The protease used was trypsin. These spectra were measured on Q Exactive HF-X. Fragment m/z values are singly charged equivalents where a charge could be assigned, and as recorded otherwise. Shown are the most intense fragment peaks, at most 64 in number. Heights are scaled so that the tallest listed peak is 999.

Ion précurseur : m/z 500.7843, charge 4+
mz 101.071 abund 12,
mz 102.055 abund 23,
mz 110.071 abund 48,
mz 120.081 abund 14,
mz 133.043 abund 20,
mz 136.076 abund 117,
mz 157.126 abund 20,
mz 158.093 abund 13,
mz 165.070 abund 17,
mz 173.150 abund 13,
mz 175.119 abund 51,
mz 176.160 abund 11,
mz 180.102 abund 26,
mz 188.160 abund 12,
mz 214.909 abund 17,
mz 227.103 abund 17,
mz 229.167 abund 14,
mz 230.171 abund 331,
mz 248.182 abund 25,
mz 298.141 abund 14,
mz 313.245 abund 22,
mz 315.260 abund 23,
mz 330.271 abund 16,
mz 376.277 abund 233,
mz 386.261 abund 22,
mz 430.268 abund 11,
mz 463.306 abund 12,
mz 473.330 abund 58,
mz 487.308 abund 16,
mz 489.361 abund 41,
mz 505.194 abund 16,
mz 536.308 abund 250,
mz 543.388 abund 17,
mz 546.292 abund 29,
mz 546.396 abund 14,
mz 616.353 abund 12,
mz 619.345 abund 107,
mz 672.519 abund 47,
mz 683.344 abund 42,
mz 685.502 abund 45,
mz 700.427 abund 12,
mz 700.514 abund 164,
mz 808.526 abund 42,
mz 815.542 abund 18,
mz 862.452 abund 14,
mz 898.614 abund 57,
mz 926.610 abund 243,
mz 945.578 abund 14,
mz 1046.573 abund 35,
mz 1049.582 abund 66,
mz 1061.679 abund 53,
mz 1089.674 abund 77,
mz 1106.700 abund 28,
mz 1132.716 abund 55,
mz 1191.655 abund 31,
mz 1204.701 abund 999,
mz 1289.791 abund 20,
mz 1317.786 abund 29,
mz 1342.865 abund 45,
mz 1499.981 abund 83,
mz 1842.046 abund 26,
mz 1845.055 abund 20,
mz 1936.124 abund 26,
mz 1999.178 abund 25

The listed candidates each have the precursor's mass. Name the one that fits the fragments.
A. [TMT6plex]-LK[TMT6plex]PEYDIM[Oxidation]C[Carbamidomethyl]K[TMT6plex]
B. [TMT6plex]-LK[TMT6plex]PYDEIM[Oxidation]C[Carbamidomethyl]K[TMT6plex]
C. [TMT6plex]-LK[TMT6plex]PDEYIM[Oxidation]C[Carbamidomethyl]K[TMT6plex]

Final answer: A, [TMT6plex]-LK[TMT6plex]PEYDIM[Oxidation]C[Carbamidomethyl]K[TMT6plex]. The matched b and y ions number 8 for A, 6 for B and 6 for C.

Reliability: 99%
Assigned peaks: 102.055 (immonium E) | 133.043 (immonium C(cam)) | 136.076 (immonium Y) | 227.103 (int(PE)) | 230.171 (whole tag) | 315.260 (a1) | 376.277 (y1) | 505.194 (int(PEYD)) | 536.308 (y2) | 619.345 (y3-CH4SO) | 672.519 (a2) | 683.344 (y3) | 700.514 (b2) | 898.614 (a4) | 926.610 (b4) | 1061.679 (a5) | 1089.674 (b5) | 1204.701 (b6) | 1289.791 (a7) | 1317.786 (b7)